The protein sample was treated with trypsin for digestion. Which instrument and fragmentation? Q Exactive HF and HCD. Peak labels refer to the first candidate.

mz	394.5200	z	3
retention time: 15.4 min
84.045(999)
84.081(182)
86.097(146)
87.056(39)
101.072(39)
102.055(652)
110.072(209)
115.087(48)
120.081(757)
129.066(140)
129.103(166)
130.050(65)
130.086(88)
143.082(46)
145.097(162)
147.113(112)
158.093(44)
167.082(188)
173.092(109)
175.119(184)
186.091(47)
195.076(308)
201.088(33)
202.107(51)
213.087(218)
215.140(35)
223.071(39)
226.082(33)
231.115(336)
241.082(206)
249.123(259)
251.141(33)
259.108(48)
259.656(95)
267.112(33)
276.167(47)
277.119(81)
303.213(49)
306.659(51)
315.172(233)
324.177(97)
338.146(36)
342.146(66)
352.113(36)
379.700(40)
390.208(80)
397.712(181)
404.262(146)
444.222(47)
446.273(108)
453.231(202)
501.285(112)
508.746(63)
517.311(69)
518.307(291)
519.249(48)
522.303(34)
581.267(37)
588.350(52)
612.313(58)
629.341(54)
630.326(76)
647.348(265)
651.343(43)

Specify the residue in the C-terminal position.
That is lysine (K).

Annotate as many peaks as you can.
84.05 → Imm-E-H2O
84.08 → Imm-K-NH3
87.06 → Imm-N
102.06 → a1
120.08 → Imm-F
129.10 → y1-H2O
130.09 → y1-NH3
147.11 → y1
241.08 → b2-H2O
249.12 → int. EF-CO
251.14 → y4-NH3++
259.11 → int. EF-H2O
259.66 → y4++
277.12 → int. EF
303.21 → y2
315.17 → y5-H2O++
324.18 → y5++
397.71 → y6++
404.26 → y3
453.23 → y7-H2O++
518.31 → y4
629.34 → y5-H2O
630.33 → y5-NH3
647.35 → y5

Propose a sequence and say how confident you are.
EEEFENTRK, probability 0.99

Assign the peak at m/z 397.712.
Peak at m/z 397.712, assigned y6++: the last 6 residues (FENTRK), charge 2+.

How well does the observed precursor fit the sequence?
A theoretical m/z of 394.5193 puts the error at +1.8 ppm.

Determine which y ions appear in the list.
y1, y2, y3, y4, y5 and y6.